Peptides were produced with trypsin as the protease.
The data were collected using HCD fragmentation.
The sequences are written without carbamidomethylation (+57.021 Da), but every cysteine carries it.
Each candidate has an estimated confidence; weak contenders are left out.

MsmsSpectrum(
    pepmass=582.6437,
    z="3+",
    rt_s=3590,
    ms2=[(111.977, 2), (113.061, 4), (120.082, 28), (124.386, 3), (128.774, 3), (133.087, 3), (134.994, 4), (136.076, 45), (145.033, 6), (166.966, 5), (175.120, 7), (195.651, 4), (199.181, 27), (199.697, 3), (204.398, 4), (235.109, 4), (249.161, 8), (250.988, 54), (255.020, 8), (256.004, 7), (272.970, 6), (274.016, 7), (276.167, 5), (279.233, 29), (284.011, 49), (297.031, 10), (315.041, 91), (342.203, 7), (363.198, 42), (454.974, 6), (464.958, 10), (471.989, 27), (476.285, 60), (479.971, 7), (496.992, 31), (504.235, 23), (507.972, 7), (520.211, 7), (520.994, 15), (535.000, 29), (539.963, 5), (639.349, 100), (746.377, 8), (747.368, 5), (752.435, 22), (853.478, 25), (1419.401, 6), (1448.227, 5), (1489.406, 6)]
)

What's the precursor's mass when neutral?
Applying (m/z − 1.00728) × 3 yields 1744.909 Da.

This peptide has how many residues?
Peptide length = 14 residues.

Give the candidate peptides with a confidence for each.
LLDFQEFTLYLSTR
Estimated confidence: 99%
Also possible: none

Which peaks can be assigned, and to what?
175.12 -> y1, 276.17 -> y2, 363.20 -> y3, 476.29 -> y4, 639.35 -> y5, 752.44 -> y6, 853.48 -> y7, 342.20 -> b3, 746.38 -> b6, 199.18 -> a2, 120.08 -> imm. F, 136.08 -> imm. Y

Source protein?
Nuclease EXOG, mitochondrial (EXOG, Q9Y2C4), residues 301 to 314.

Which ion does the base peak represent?
The peak at m/z 639.349 is the ion y5, which here means the last 5 residues (YLSTR), charge 1+.